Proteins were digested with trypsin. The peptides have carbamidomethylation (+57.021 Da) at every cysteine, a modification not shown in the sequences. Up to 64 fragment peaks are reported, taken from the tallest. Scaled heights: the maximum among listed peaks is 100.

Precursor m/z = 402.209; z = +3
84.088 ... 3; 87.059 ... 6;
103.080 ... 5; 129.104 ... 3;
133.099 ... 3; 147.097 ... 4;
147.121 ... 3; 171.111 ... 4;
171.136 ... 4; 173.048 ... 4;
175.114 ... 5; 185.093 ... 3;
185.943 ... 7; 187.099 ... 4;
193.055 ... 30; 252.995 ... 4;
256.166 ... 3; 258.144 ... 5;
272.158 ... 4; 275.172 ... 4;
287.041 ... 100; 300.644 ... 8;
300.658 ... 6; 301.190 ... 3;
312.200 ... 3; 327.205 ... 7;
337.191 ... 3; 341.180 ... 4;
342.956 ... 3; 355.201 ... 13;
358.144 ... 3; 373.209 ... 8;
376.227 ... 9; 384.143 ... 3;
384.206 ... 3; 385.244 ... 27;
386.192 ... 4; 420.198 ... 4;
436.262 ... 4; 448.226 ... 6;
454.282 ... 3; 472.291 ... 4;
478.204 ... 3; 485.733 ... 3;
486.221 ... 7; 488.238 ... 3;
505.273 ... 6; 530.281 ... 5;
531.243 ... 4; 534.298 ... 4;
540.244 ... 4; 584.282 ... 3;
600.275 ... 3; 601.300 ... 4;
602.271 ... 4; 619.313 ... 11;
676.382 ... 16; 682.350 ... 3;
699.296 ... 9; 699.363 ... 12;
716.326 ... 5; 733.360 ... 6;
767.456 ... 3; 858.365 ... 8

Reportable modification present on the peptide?
No.

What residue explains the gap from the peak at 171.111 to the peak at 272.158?
The spacing comes out at 101.047. That corresponds to threonine (T), residue mass 101.048.

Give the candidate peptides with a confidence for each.
AVTTVNNETQK (prob. 85%)

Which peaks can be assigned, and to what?
ion	m/z
y2	275.17
y3	376.23
y4	505.27
y5	619.31
y6	733.36
b2	171.11
b3	272.16
b4	373.21
b5	472.29
y1-H2O	129.10
y2-NH3	258.14
y4-NH3	488.24
y5-H2O	601.30
y5-NH3	602.27
y6-NH3	716.33
b4-H2O	355.20
b5-H2O	454.28
b7-H2O	682.35
internal-NNE	358.14
Imm-N	87.06

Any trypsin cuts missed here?
None.

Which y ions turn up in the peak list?
y2, y3, y4, y5 and y6.

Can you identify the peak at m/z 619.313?
Peak at m/z 619.313, assigned y5: the last 5 residues (NETQK), charge 1+.